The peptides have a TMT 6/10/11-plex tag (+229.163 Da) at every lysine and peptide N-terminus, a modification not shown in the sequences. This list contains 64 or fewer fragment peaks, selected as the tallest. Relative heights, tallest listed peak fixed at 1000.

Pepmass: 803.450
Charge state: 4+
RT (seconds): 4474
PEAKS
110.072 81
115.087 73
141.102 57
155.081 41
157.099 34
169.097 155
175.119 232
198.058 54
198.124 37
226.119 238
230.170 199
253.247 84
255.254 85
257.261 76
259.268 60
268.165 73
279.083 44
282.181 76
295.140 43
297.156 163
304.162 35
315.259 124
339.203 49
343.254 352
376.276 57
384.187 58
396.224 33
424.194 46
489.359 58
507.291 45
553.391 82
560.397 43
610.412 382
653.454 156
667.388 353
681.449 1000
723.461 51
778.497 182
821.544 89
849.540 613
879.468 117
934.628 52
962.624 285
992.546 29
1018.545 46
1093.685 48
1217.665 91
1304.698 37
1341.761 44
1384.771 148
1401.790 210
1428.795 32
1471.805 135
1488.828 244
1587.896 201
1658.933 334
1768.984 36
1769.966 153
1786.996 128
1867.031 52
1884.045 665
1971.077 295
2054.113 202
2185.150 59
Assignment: LPLGAPALM[+15.9949]MSPQAVSPGLVRPDLLHER, 50%; alternatively LPLGAPALMM[+15.9949]SPQAVSPGLVRPDLLHER, 50%
Species: Pisum sativum
Precursor neutral mass: 3209.771 Da
Interpreted peaks under the best match: 681.449 b5 | 1884.045 y17 | 849.540 b7 | 610.412 b4 | 667.388 y5 | 343.254 b1 | 1658.933 y15 | 1971.077 y18 | 962.624 b8 | 1488.828 y13 | 226.119 internal PQ | 175.119 y1 | 1401.790 y12 | 1587.896 y14 | 230.170 tag ion | 778.497 b6 | 297.156 internal PQA | 653.454 a5 | 169.097 internal AP | 1769.966 y16-NH3 | 1384.771 y12-NH3 | 1471.805 y13-NH3 | 1786.996 y16 | 315.259 a1 | 879.468 y7 | 821.544 a7 | 553.391 b3 | 110.072 imm(H) | 282.181 internal PAL | 268.165 internal PLG | 2185.150 y20-CH4SO | 384.187 internal SPQA | 141.102 internal AP-CO | 934.628 a8 | 1867.031 y17-NH3 | 339.203 internal PLGA | 1018.545 y8-NH3 | 424.194 y3-NH3 | 507.291 internal PLGAPA | 279.083 internal M[+15.9949]M | 155.081 internal PG | 198.124 internal PQ-CO | 1768.984 y16-H2O | 304.162 y2 | 396.224 internal PQAV

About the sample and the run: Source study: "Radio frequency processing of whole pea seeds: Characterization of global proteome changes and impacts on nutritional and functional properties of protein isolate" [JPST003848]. Sample source (organism): Lathyrus oleraceus subsp. oleraceus. Sample conditions: material: seed protein isolate. Protease: trypsin. MS/MS acquired on Q Exactive.